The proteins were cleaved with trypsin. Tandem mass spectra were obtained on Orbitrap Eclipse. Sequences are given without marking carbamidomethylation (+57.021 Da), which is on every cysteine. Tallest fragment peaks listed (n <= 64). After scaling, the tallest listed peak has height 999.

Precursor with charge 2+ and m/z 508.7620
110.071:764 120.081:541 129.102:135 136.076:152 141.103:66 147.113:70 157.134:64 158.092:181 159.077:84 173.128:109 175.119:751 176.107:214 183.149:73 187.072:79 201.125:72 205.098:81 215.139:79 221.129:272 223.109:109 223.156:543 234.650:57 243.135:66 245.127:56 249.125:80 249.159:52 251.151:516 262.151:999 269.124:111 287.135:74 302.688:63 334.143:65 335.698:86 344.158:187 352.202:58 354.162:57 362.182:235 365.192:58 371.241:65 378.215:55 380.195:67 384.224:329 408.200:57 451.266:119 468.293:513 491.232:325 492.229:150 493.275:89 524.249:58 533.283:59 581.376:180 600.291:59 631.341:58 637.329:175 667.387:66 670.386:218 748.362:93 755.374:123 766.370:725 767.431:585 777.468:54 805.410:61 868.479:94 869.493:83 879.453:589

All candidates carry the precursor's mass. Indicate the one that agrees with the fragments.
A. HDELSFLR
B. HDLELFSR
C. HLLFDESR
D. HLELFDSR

Answer: D
b and y ions with a match: 2 for A, 4 for B, 6 for C and 10 for D.

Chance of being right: 0.99
Peaks accounted for: imm. H 110.071, imm. F 120.081, y1-NH3 158.092, y1 175.119, int LE-CO 215.139, a2 223.156, int LE 243.135, y2-NH3 245.127, b2 251.151, y2 262.151, a3 352.202, b3-H2O 362.182, b3 380.195, b4 493.275, y4 524.249, y5 637.329, y6-H2O 748.362, b6 755.374, y6 766.370, y7 879.453